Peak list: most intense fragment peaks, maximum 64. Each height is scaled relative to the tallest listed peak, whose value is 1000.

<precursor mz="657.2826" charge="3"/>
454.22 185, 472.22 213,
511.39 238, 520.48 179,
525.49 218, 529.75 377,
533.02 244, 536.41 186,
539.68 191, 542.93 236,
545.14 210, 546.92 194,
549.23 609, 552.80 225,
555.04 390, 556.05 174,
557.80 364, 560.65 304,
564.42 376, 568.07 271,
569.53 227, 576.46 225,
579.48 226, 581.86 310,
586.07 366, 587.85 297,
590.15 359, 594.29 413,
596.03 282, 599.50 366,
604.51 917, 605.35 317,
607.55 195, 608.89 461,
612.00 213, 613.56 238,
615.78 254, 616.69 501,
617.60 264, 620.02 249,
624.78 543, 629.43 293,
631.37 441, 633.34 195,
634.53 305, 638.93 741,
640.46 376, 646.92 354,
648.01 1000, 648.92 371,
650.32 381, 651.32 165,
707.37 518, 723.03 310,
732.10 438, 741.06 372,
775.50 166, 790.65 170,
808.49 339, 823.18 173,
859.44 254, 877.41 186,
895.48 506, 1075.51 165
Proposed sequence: GGSSGGSPGGASSESTGTGTESR 90%
Formula: C73H120N26O38
Calculated mass: 1968.8257 Da
Matched intensity: 21%
Bonds covered: 8 of 22
Order not shown by the fragments: G1-S7, P8-S12, S13-E14, G19-T20, E21-R23
Ion assignments:
b7-H2O 472.22
y5 549.23
b15++ 581.86
y6-NH3 633.34
y6 650.32
y6 iso1 651.32
y7 707.37
y16++ 741.06
b20++ 790.65
y8 808.49
b12 859.44
y9-H2O 877.41
y9 895.48
b14 1075.51

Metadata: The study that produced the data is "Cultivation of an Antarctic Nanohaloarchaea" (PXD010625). Recorded for this sample: run type: fraction series; organism: Candidatus Nanohaloarchaeum antarcticus with Halorubrum lacusprofundi (enrichment co-culture); material: cells (whole cell protein extract); extract: SDS-PAGE gel slice, in-gel trypsin digest; fraction: gel slice below 52 kDa. Digestion: trypsin. Source instrument: Orbitrap Fusion Lumos. Fragment tolerance: 0.5 m/z.